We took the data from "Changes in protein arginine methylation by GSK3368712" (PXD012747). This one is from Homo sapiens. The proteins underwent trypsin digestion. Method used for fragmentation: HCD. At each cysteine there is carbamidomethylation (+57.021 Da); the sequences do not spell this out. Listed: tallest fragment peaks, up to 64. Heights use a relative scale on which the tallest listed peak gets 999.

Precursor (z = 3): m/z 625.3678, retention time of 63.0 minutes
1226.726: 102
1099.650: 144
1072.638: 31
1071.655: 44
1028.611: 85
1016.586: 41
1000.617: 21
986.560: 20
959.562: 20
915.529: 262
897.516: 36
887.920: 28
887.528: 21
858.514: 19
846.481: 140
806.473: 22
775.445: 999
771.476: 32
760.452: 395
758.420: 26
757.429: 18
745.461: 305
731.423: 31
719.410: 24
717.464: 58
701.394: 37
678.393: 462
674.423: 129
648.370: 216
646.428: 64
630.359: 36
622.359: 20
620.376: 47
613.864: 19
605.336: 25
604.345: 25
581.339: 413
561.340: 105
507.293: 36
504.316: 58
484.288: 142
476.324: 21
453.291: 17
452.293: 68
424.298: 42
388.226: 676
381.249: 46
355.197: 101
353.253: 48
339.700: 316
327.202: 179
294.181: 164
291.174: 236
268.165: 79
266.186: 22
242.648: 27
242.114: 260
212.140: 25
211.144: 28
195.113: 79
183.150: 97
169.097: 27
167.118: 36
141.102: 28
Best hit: SGPLPPVPLGIAPPPPTPR(+14.02) (99%)
Formula: C89H144N22O22
Calculated mass: 1873.0826 Da
Share of listed intensity explained: 85%
Cleavages seen: 10 of 18
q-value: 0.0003
Residues the ladder does not order: S1-P3, P5-V7, P8-L9, P16-R19
Matched peaks:
1226.726: 102 [y12]
1099.650: 144 [b12]
1072.638: 31 [?]
1071.655: 44 [a12]
1028.611: 85 [b11]
1016.586: 41 [y10]
1000.617: 21 [a11]
986.560: 20 [?]
959.562: 20 [y9]
915.529: 262 [b10]
897.516: 36 [b10-H2O]
887.920: 28 [?]
887.528: 21 [a10]
858.514: 19 [b9]
846.481: 140 [y8]
806.473: 22 [?]
775.445: 999 [y7]
771.476: 32 [?]
760.452: 395 [y15^2]
758.420: 26 [y7-NH3]
757.429: 18 [y7-H2O]
745.461: 305 [?]
731.423: 31 [?]
719.410: 24 [?]
717.464: 58 [?]
701.394: 37 [?]
678.393: 462 [y6]
674.423: 129 [?]
648.370: 216 [b7]
646.428: 64 [?]
630.359: 36 [b7-H2O]
622.359: 20 [?]
620.376: 47 [a7]
613.864: 19 [y12^2]
605.336: 25 [?]
604.345: 25 [?]
581.339: 413 [y5]
561.340: 105 [int. PPVPLG]
507.293: 36 [?]
504.316: 58 [int. PLPPV]
484.288: 142 [y4]
476.324: 21 [?]
453.291: 17 [?]
452.293: 68 [?]
424.298: 42 [?]
388.226: 676 [y7^2]
381.249: 46 [int. PLGI]
355.197: 101 [b4]
353.253: 48 [?]
339.700: 316 [y6^2]
327.202: 179 [a4]
294.181: 164 [int. PPV]
291.174: 236 [y5^2]
268.165: 79 [int. GPL]
266.186: 22 [?]
242.648: 27 [y4^2]
242.114: 260 [b3]
212.140: 25 [?]
211.144: 28 [int. PL]
195.113: 79 [int. PP]
183.150: 97 [int. PL-CO]
169.097: 27 [int. AP]
167.118: 36 [int. PP-CO]
141.102: 28 [int. AP-CO]